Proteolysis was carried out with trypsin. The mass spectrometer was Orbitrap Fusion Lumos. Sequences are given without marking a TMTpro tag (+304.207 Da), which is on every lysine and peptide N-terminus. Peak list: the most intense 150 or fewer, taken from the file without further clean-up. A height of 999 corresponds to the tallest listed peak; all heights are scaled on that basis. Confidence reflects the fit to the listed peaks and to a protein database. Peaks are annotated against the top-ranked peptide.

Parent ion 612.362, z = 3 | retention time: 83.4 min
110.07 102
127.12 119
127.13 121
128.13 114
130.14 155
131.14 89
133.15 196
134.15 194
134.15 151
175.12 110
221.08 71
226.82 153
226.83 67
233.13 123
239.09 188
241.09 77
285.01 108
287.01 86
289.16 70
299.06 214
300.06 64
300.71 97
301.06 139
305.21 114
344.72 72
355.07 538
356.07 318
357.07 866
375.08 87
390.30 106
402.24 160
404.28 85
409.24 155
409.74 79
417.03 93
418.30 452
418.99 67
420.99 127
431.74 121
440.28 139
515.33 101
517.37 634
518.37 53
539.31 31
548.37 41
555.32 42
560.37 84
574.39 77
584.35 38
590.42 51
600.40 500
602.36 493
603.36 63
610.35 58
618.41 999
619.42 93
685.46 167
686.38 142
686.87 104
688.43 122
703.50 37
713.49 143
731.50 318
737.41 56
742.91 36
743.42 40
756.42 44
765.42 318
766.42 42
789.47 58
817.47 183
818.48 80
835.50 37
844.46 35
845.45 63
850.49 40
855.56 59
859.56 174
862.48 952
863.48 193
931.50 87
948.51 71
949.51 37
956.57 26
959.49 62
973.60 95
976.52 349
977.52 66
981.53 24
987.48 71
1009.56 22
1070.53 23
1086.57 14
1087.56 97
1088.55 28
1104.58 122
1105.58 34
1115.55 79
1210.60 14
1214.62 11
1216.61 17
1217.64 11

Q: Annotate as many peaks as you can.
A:
| m/z | ion |
|---|---|
| 175.12 | y1 |
| 289.16 | y2 |
| 402.24 | y3 |
| 515.33 | y4 |
| 602.36 | y5 |
| 765.42 | y6 |
| 862.48 | y7 |
| 431.74 | y7 2+ |
| 976.52 | y8 |
| 1104.58 | y9 |
| 418.30 | b1 |
| 517.37 | b2 |
| 618.41 | b3 |
| 731.50 | b4 |
| 859.56 | b5 |
| 973.60 | b6 |
| 584.35 | y5-H2O |
| 844.46 | y7-H2O |
| 845.45 | y7-NH3 |
| 959.49 | y8-NH3 |
| 1086.57 | y9-H2O |
| 1087.56 | y9-NH3 |
| 600.40 | b3-H2O |
| 713.49 | b4-H2O |
| 956.57 | b6-NH3 |
| 390.30 | a1 |
| 590.42 | a3 |
| 703.50 | a4 |
| 305.21 | cleaved tag |
| 127.12 | reporter |
| 127.13 | reporter |
| 128.13 | reporter |
| 130.14 | reporter |
| 131.14 | reporter |
| 133.15 | reporter |
| 134.15 | reporter |
| 134.15 | reporter |
| 518.37 | b2 isotope |
| 603.36 | y5 isotope |
| 619.42 | b3 isotope |
| 766.42 | y6 isotope |
| 863.48 | y7 isotope |
| 977.52 | y8 isotope |
| 1105.58 | y9 isotope |

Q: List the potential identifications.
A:
1. IVTIQNPYSLLNR | very strong, 99%

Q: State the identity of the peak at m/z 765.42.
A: The ion y6 accounts for m/z 765.42: the last 6 residues (YSLLNR), charge 1+.

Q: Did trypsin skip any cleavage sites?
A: Missed cleavages: none.